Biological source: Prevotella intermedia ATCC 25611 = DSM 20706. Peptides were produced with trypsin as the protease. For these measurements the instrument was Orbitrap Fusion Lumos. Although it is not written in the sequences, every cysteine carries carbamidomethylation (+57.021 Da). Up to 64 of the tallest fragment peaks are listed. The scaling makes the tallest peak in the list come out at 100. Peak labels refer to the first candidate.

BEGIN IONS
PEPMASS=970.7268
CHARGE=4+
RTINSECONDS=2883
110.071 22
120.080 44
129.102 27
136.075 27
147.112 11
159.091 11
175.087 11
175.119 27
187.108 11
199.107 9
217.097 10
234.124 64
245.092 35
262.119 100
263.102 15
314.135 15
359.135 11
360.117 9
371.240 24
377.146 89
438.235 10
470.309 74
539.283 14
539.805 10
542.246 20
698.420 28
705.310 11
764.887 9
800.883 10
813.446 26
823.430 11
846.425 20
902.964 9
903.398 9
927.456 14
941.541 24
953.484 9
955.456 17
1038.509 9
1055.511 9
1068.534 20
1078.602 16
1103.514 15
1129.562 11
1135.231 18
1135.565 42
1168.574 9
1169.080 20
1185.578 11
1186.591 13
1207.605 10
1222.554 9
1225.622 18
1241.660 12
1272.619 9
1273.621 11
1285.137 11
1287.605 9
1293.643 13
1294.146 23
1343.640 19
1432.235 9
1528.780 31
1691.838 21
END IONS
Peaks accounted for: immonium H 110.071, immonium F 120.080, immonium Y 136.075, y1 175.119, internal PT 199.107, a2 234.124, b2-NH3 245.092, b2 262.119, internal FD 263.102, internal PTD 314.135, b3-H2O 359.135, b3-NH3 360.117, y3 371.240, b3 377.146, y4 470.309, y9++ 539.805, internal PTDLD 542.246, y6 698.420, internal PTDLDY 705.310, y13++ 764.887, y7 813.446, y14++ 846.425, y15++ 902.964, y8 941.541, y16++ 953.484, y9 1078.602, y29+++ 1135.565, y30+++ 1168.574, y20++ 1169.080, y21++ 1225.622, y10 1241.660, y22-H2O++ 1285.137, y22++ 1294.146, y13 1528.780, y14 1691.838
Possible sequences:
  NFDVPTDLDYLHITTNN[+0.9840]TIYGTEYHKDLDVPVR (about even)
  NFDVPTDLDYLHITTNNTIYGTEYHKDLDVPVR as its M+1 isotope (less likely)
  NFDVPTDLDYLHITTN[+0.9840]NTIYGTEYHKDLDVPVR (less likely)
Source protein: Phosphoserine aminotransferase (serC, A0A2D3L5L3); Residues: 130-162; Neutral mass: 3878.878 Da